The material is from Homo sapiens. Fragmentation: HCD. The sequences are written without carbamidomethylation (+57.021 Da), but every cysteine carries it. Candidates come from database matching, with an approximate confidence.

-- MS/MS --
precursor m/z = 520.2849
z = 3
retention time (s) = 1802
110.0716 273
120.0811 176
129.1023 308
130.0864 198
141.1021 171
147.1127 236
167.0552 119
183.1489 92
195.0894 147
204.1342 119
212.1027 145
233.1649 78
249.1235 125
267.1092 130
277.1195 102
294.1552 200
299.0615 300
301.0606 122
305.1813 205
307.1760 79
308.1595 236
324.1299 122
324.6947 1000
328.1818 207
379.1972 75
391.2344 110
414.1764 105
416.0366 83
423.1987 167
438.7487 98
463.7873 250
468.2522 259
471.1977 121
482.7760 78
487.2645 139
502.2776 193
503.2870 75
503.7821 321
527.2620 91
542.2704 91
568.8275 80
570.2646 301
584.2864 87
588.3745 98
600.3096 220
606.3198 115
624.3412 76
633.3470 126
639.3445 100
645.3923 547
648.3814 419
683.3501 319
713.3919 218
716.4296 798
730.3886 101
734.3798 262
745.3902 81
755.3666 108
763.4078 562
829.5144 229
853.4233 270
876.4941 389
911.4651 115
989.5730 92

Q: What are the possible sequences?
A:
#1 VGHEFILDTRPFK 99%

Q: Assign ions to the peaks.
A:
* 110.0716 = imm(H)
* 120.0811 = imm(F)
* 129.1023 = a2
* 130.0864 = y1-NH3
* 147.1127 = y1
* 195.0894 = internal GH
* 212.1027 = b4^2+
* 249.1235 = internal EF-CO
* 267.1092 = internal HE
* 277.1195 = internal EF
* 294.1552 = b3
* 324.1299 = internal GHE
* 324.6947 = y5^2+
* 391.2344 = y3
* 414.1764 = internal HEF
* 423.1987 = b4
* 438.7487 = y7^2+
* 468.2522 = y11^3+
* 471.1977 = internal GHEF
* 487.2645 = y12^3+
* 502.2776 = internal TRPF
* 503.2870 = internal EFIL
* 527.2620 = internal HEFI
* 542.2704 = a5
* 568.8275 = y9^2+
* 570.2646 = b5
* 648.3814 = y5
* 683.3501 = b6
* 730.3886 = y12^2+
* 745.3902 = y6-H2O
* 763.4078 = y6
* 876.4941 = y7
* 911.4651 = b8
* 989.5730 = y8